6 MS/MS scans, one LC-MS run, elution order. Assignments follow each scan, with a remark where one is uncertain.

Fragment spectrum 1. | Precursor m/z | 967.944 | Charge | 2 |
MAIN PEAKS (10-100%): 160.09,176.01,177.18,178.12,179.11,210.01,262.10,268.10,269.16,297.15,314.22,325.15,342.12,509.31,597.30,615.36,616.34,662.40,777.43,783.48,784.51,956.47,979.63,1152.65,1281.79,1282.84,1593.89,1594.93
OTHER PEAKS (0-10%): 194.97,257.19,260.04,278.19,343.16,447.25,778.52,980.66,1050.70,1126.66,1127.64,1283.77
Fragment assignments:
y4: 447.25
y6: 615.36
y8: 783.48
y10: 979.63
y11: 1050.70
y16: 1593.89
b2: 342.12
b8: 956.47
b10: 1152.65
y2-H2O: 257.19
y6-H2O: 597.30
a2: 314.22
y6 13C: 616.34
y8 13C: 784.51
y10 13C: 980.66
y16 13C: 1594.93
Interpretation: FH[Carbamidomethyl]PDTDDAPVPAPAGDQK, doubtful; else [Carbamidomethyl]-FHPDTDDAPVPAPAGDQK, doubtful

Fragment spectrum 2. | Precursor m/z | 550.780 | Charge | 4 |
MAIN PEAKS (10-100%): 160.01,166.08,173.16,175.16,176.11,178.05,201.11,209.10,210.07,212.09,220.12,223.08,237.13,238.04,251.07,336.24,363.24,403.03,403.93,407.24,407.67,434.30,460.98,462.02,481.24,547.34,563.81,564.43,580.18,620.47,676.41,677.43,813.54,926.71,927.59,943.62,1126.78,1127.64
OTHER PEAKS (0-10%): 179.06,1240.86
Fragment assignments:
y1: 175.16
y3: 363.24
y4: 434.30
y5: 547.34
y6: 676.41
y7: 813.54
y7^2: 407.24
y10: 1126.78
y10^2: 563.81
y11^2: 620.47
b2: 237.13
b3: 336.24
b5: 580.18
b8^2: 481.24
a2: 209.10
y6 13C: 677.43
y10 13C: 1127.64
Interpretation: VHVEDEN[Deamidated]HISLLHELASTR, fairly confident

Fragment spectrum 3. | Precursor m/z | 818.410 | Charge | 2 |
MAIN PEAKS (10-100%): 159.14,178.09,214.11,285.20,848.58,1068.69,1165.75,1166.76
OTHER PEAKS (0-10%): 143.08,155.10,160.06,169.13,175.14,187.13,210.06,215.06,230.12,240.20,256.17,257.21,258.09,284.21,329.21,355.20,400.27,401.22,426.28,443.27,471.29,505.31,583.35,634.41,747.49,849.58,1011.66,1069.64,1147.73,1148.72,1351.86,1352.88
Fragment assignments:
y1: 175.14
y5: 505.31
y6: 634.41
y7: 747.49
y8: 848.58
y9: 1011.66
y10: 1068.69
y11: 1165.75
y11^2: 583.35
y12: 1351.86
b2: 143.08
b3: 214.11
b4: 285.20
b5: 471.29
y11-H2O: 1147.73
y11-NH3: 1148.72
a4: 257.21
a5: 443.27
imm. W: 159.14
y8 13C: 849.58
y10 13C: 1069.64
y11 13C: 1166.76
y12 13C: 1352.88
Interpretation: AAAAWPGYTLETASAR, confident

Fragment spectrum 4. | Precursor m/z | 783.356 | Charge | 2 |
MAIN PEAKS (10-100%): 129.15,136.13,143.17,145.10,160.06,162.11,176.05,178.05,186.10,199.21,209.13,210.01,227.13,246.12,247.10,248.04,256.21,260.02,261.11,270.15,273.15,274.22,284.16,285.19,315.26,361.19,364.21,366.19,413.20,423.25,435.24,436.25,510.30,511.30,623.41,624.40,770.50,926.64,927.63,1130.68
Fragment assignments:
y3: 284.16
y4: 413.20
y5: 510.30
y6: 623.41
y7: 770.50
y10: 1130.68
b2: 145.10
b3: 273.15
b4: 436.25
y2-H2O: 129.15
b3-NH3: 256.21
imm. Y: 136.13
y5 13C: 511.30
Interpretation: SGQYSC[Carbamidomethyl]IFLPEHAG, confident

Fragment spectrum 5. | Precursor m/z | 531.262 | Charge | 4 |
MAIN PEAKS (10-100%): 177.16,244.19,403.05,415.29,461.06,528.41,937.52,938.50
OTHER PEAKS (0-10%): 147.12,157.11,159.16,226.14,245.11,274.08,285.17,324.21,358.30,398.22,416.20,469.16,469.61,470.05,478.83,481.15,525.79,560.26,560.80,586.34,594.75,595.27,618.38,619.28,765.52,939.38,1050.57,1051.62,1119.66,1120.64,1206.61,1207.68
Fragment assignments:
y1: 147.12
y2: 244.19
y3: 358.30
y4: 415.29
y5: 528.41
b3: 481.15
b4: 618.38
b5: 765.52
b7: 937.52
b8: 1050.57
b8^2: 525.79
y2-H2O: 226.14
y4-NH3: 398.22
b10-H2O: 1206.61
a1: 177.16
a2: 324.21
y4 13C: 416.20
b4 13C: 619.28
b7 13C: 938.50
Interpretation: [Carbamidomethyl]-FFEHFGDLSSADAILGNPK, tentative; else FFEH[Carbamidomethyl]FGDLSSADAILGNPK, doubtful; else FFE[Carbamidomethyl]HFGDLSSADAILGNPK, doubtful

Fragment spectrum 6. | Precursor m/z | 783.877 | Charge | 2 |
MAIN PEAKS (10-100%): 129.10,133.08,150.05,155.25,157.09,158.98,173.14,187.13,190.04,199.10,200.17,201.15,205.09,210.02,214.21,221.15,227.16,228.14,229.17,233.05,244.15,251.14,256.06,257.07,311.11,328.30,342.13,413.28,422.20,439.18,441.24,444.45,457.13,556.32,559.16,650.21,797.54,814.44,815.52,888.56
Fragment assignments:
y1: 150.05
y2: 251.14
b2: 214.21
b3: 328.30
b4: 441.24
b5: 556.32
b8: 888.56
y1-NH3: 133.08
b3-NH3: 311.11
b7-NH3: 814.44
a4: 413.28
Interpretation: VNNLDQFGESIVTM, confident

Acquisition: Protein cleavage by trypsin. Precursors were fragmented using HCD. Fragment m/z values are accurate only to about 0.5.